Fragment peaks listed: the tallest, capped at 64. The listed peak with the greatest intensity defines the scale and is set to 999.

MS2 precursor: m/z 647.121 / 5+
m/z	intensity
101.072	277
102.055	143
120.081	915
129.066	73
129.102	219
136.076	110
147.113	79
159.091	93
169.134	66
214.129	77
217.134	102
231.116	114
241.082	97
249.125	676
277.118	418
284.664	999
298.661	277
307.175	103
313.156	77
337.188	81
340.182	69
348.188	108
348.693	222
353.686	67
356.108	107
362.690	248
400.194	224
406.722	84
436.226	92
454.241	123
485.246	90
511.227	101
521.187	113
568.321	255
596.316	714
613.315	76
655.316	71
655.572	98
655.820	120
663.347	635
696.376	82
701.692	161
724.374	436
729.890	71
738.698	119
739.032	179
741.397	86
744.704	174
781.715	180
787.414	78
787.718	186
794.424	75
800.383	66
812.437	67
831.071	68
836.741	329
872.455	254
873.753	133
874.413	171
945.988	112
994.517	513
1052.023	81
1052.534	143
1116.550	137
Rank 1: GREGPVQFEEDPFGLDKFLEEAKQHGGSK 0.99
Modifications: none
Backbone bonds with an ion: 17 of 28
Assigned peaks:
imm F	120.081
b6	596.316
b5++	249.125
y18+++	663.347
y18++	994.517
b7	724.374
int(FE)	277.118
y22+++	836.741
imm Q	101.072
b6++	298.661
a6	568.321
y16++	872.455
b7++	362.690
b4	400.194
y1-H2O	129.102
y21+++	787.718
y20+++	744.704
y19+++	701.692
imm E	102.055
y19++ isotope	1052.534
y20++	1116.550
int(FEED)	521.187
y17++	945.988
y4	348.188
b8++	436.226
y5	485.246
y7	741.397
y8++	406.722
a7	696.376
y19++	1052.023
y1	147.113
b2	214.129
y8-H2O	794.424
y13++	729.890
b22+++	831.071
y8	812.437
b7-H2O++	353.686

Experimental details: This one is from Homo sapiens. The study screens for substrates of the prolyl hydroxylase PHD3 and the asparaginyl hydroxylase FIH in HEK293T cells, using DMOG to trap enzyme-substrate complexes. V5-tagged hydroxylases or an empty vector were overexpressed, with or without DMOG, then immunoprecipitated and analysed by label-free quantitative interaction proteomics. The peptides result from digestion with trypsin. Peptide fragmentation: HCD.